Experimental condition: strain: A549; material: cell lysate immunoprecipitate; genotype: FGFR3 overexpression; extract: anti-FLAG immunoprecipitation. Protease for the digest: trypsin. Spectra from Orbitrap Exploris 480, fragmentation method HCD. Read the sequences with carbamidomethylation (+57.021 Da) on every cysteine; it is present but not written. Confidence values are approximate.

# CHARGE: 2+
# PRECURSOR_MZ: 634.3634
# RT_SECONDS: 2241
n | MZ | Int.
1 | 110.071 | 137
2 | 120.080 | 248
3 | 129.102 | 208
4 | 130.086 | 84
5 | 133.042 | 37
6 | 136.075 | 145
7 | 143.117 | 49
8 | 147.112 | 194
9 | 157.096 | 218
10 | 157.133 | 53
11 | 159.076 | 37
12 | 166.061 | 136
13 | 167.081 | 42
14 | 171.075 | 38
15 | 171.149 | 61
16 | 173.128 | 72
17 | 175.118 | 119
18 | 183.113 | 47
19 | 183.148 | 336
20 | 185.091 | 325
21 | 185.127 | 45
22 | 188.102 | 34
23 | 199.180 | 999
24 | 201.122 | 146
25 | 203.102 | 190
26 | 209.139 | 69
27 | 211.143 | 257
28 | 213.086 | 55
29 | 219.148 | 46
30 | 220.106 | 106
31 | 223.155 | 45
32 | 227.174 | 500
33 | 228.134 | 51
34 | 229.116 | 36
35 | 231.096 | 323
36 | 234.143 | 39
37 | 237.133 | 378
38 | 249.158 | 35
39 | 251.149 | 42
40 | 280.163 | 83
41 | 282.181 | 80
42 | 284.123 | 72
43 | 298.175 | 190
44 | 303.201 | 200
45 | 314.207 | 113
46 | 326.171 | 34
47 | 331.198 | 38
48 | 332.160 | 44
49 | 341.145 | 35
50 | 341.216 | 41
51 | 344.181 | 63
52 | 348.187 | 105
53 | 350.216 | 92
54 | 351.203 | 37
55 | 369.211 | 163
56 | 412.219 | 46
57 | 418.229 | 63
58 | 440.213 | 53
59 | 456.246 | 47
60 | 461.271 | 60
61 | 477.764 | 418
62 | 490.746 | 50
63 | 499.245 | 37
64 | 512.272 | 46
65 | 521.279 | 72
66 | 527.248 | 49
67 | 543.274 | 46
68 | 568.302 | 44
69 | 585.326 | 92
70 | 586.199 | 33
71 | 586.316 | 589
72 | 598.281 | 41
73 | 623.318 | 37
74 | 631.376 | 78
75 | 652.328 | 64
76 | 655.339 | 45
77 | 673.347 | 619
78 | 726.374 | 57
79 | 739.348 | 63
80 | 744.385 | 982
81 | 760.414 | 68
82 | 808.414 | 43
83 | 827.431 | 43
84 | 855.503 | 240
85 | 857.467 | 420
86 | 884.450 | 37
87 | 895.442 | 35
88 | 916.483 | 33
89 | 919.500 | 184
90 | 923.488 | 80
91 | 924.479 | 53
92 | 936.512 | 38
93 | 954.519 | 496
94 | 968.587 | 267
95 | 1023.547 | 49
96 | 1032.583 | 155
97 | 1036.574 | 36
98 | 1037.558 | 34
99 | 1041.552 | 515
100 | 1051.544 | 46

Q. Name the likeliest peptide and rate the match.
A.
1) LISPLASPADGVK	99%

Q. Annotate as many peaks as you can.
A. 147.112 [y1], 303.201 [y3], 418.229 [y4], 586.316 [y6], 673.347 [y7], 744.385 [y8], 857.467 [y9], 954.519 [y10], 477.764 [y10(2+)], 1041.552 [y11], 521.279 [y11(2+)], 227.174 [b2], 314.207 [b3], 129.102 [y1-H2O], 130.086 [y1-NH3], 568.302 [y6-H2O], 655.339 [y7-H2O], 726.374 [y8-H2O], 936.512 [y10-H2O], 1023.547 [y11-H2O], 512.272 [y11-H2O(2+)], 199.180 [a2], 157.096 [internal-GV], 157.133 [internal-LA-CO], 159.076 [internal-AS], 167.081 [internal-SP-H2O], 173.128 [internal-IS-CO], 183.113 [internal-IS-H2O], 183.148 [internal-PL-CO], 185.091 [internal-SP], 185.127 [internal-LA], 201.122 [internal-IS], 211.143 [internal-PL], 280.163 [internal-ISP-H2O], 282.181 [internal-PLA], 284.123 [internal-PAD], 298.175 [internal-ISP], 341.145 [internal-PADG], 369.211 [internal-SPLA], 440.213 [internal-PADGV]

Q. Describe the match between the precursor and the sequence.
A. theoretical_mz=634.3665; error=-4.8 ppm.

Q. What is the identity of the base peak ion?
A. m/z 199.180 corresponds to a2, i.e. the first 2 residues (LI), charge 1+, minus CO.

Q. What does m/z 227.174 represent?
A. m/z 227.174 is due to b2, that is, the first 2 residues (LI), charge 1+.

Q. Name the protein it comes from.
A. Protein ELYS (AHCTF1, Q8WYP5), residues 2220 to 2232.